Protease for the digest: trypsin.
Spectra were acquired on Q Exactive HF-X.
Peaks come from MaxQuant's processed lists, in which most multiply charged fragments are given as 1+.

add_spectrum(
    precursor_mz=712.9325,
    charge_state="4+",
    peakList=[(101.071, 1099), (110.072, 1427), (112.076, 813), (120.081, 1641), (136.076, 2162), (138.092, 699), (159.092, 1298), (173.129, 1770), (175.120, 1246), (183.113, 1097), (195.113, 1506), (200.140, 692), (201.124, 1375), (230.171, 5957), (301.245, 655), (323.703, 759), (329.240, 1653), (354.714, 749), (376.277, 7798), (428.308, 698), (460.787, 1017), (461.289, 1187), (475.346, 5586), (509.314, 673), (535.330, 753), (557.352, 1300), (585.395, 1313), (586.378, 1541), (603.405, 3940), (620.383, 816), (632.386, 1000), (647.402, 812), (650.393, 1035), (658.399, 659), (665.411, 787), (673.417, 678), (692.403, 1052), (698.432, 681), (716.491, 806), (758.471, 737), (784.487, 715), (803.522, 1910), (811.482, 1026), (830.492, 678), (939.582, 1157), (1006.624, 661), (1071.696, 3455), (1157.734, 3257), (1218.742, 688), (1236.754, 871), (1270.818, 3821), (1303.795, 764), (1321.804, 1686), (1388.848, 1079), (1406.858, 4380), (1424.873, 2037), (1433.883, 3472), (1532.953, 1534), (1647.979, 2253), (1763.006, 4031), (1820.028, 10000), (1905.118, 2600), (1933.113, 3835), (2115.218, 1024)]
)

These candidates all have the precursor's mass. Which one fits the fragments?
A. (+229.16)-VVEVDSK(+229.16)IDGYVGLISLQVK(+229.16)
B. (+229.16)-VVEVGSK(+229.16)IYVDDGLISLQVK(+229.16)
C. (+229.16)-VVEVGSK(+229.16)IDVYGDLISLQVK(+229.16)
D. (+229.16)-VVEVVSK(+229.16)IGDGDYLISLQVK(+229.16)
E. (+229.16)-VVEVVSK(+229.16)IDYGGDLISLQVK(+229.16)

B, that is, (+229.16)-VVEVGSK(+229.16)IYVDDGLISLQVK(+229.16). Matching the b and y ions to the spectrum gives 11 for A, 16 for B, 13 for C, 10 for D and 11 for E.

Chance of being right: 0.99
Peak annotations: [(376.277, "y1"), (475.346, "y2"), (603.405, "y3"), (716.491, "y4"), (803.522, "y5"), (329.240, "b1"), (428.308, "b2"), (557.352, "b3"), (1157.734, "b7"), (1270.818, "b8"), (1433.883, "b9"), (1532.953, "b10"), (1647.979, "b11"), (1763.006, "b12"), (1820.028, "b13"), (1933.113, "b14"), (585.395, "y3-H2O"), (586.378, "y3-NH3"), (758.471, "b10-NH3^2"), (2115.218, "b16-H2O"), (301.245, "a1"), (1905.118, "a14"), (173.129, "int IS-CO"), (183.113, "int IS-H2O"), (201.124, "int IS"), (101.071, "Imm-Q"), (136.076, "Imm-Y"), (230.171, "intact tag")]